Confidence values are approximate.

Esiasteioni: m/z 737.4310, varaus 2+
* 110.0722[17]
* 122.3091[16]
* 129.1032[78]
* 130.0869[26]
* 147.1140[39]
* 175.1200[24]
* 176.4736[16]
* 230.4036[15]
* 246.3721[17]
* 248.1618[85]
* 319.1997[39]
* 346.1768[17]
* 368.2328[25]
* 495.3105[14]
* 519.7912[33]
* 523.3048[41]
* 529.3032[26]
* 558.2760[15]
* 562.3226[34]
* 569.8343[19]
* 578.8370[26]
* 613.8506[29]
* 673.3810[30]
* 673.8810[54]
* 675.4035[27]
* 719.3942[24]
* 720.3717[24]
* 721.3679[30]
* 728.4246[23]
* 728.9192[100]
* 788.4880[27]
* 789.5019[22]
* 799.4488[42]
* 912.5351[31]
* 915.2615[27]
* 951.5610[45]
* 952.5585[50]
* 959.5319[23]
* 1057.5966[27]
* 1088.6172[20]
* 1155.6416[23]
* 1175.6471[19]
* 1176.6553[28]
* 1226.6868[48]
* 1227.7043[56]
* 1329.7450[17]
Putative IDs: {"KGLSHYLIGSVATK": "confident, 99%"}
PTMs: none; Elemental formula: C67H112N18O19; Bond coverage: 10 of 13; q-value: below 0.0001; Protein match: Universal stress protein (C3Y92_02010, A0A4P6HG37); Location: 112-125; Neutral mass: 1472.847 Da; Residues the ladder does not order: G2-L3, G9-V11
Ions assigned:
precursor-NH3++	728.9192
y2	248.1618
y1-H2O	129.1032
y9 13C	952.5585
b12	1226.6868
y9	951.5610
b7	799.4488
b5	523.3048
y1	147.1140
y3	319.1997
y6	562.3226
b10-H2O++	519.7912
b8	912.5351
y13++	673.3810
b12++	613.8506
y8	788.4880
y7	675.4035
y1-NH3	130.0869
b4-H2O	368.2328
precursor-H2O++	728.4246
y10	1088.6172
y11	1175.6471
immonium H	110.0722

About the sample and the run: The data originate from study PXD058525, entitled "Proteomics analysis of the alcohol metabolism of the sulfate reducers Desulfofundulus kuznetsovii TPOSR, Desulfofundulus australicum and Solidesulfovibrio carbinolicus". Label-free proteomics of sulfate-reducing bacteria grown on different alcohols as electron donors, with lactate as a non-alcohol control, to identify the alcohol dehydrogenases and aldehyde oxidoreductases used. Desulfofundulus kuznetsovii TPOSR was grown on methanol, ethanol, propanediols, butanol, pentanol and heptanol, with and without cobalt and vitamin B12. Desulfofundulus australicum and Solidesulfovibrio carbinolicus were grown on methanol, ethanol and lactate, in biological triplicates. Digest: trypsin. MS2 spectra: HCD, acquired on Orbitrap Exploris 480.